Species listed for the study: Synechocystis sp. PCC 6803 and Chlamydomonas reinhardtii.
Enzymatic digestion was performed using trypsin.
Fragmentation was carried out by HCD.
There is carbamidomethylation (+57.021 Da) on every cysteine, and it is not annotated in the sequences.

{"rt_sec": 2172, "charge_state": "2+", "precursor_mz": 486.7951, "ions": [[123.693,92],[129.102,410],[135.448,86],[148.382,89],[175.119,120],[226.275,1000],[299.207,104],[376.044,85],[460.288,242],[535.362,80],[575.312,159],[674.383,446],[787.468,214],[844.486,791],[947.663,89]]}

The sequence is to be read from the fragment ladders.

Precursor m/z 486.7951, charge 2+, neutral mass 971.576 Da.

In the y series, reading runs from the C-terminus and begins at water plus a proton (19.018):
y1 175.119: +156.101 = R
y(n) 460.288: +285.169 = residues not identified by this step
y(n) 575.312: +115.024 = D
y(n) 674.383: +99.071 = V
y(n) 787.468: +113.085 = L/I
y(n) 844.486: +57.018 = G
MH+ exceeds the last y ion by 128.10, corresponding to K

Sequence with mass gaps: KGLVD[285.169 Da]R. Leu and Ile weigh the same, so both are written L.

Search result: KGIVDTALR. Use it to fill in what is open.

The gap of 285.169 is TAL, calculated 285.169.
The whole peptide comes to 971.576 Da, against 971.576 measured.

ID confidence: high
Annotation: y1 (175.119), y4 (460.288), y5 (575.312), y6 (674.383), y7 (787.468), y8 (844.486), b3 (299.207)